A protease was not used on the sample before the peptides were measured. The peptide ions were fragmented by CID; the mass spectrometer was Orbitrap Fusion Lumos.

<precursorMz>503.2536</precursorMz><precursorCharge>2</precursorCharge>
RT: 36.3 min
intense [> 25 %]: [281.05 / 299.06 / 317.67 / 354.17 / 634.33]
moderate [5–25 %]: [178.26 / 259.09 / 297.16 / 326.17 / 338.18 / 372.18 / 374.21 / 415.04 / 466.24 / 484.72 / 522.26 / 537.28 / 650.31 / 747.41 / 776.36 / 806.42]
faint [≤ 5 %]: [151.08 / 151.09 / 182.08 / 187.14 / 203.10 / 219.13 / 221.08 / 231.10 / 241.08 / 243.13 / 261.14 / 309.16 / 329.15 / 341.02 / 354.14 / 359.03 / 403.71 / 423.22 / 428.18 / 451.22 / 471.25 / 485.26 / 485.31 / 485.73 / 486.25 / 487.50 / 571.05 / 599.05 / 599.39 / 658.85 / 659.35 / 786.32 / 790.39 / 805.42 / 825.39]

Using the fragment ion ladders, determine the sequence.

The precursor has m/z 503.2536 and charge 2+, which gives a neutral mass of 1004.493 Da.

y series read C-terminus first; origin at water plus a proton (19.018):
y1 182.08: +163.06 = Y
y2 338.18: +156.10 = R
y3 466.24: +128.06 = Q
y4 537.28: +71.04 = A
y5 634.33: +97.05 = P
y6 747.41: +113.08 = L/I
The whole peptide (MH+) lies 258.09 above the last y ion, matching perhaps E + E

Reading the b ions from the N-terminus, with a proton (1.007) as the start:
b2 259.09: +258.08 = perhaps E + E
b3 372.18: +113.09 = L/I

That gives <gap 258.08>LPAQRY; these steps do not settle the rest. Mass does not tell L from I, so L stands for either.

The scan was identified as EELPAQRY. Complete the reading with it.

The gap of 258.08 is EE, calculated 258.085.
Peptide mass: 1004.493 Da (calculated).

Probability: 0.99
What each peak is: 634.33 is y5+; 317.67 is y5++; 354.17 is b3-H2O+; 338.18 is y2+; 374.21 is y6++; 372.18 is b3+; 466.24 is y3+; 747.41 is y6+; 522.26 is b5-H2O+; 537.28 is y4+; 259.09 is b2+; 297.16 is internal-PAQ; 806.42 is b7-H2O+; 650.31 is b6-H2O+; 243.13 is internal-EL; 231.10 is a2+; 451.22 is b4-H2O+; 241.08 is b2-H2O+; 309.16 is y5-NH3++; 403.71 is b7-H2O++; 182.08 is y1+